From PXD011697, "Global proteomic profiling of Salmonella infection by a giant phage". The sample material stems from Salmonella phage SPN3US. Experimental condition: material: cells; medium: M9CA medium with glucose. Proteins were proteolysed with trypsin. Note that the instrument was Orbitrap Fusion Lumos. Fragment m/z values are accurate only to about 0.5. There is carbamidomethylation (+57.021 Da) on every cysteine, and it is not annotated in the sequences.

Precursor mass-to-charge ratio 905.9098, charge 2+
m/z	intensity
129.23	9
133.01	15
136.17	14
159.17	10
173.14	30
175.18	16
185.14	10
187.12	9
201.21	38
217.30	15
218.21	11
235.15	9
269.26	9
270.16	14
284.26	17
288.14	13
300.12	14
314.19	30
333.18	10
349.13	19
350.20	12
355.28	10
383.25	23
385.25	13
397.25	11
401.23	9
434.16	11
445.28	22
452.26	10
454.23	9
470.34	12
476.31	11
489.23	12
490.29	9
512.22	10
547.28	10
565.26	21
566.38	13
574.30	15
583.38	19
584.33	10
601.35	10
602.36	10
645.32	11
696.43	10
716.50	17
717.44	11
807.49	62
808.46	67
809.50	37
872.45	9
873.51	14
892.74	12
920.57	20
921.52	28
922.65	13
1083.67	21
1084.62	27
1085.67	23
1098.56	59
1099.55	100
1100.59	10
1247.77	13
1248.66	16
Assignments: 175.18 (y1), 288.14 (y2), 476.31 (y4), 807.49 (y7), 920.57 (y8), 1083.67 (y9), 434.16 (b4), 565.26 (b5), 270.16 (y2-H2O), 349.13 (a3), 547.28 (b5-H2O or y5), 136.17 (Y immonium)
First choice: TDCGMYYLPYATSLR (0.99)
Chemical formula: C80H119N19O25S2; Calculated mass: 1809.8066 Da; Precursor mass error: -0.9 ppm; Matched intensity: 20%; Cleavages seen: 8 of 14; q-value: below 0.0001